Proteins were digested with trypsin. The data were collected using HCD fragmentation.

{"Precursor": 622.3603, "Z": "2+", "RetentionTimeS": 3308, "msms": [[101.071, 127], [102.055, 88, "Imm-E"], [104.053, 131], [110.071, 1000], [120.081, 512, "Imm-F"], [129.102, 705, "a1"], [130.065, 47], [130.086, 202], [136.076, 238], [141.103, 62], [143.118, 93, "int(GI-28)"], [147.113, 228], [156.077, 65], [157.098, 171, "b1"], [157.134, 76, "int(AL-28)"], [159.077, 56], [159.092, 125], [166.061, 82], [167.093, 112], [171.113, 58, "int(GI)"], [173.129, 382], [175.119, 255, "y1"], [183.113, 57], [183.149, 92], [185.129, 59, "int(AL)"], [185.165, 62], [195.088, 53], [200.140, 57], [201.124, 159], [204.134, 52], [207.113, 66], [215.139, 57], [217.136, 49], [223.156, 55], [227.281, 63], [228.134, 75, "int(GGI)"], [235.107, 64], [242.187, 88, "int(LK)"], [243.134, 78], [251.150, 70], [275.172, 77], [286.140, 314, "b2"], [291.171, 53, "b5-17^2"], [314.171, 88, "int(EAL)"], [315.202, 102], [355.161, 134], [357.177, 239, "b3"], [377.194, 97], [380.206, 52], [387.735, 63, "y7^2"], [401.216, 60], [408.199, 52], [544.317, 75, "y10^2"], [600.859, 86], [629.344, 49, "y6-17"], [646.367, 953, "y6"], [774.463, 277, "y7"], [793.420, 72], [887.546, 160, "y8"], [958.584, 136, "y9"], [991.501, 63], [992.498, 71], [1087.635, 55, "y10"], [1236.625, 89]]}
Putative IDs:
- [+43.0058]-IEALKPFGGIR (confidence 85%)
PTMs: carbamylation on the N-terminus
Elemental formula: C57H94N16O15
Mass error: -1.9 ppm
Intensity explained: 49%
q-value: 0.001
Precursor neutral mass: 1242.706 Da
Order not fixed by the main ion series: P6-I10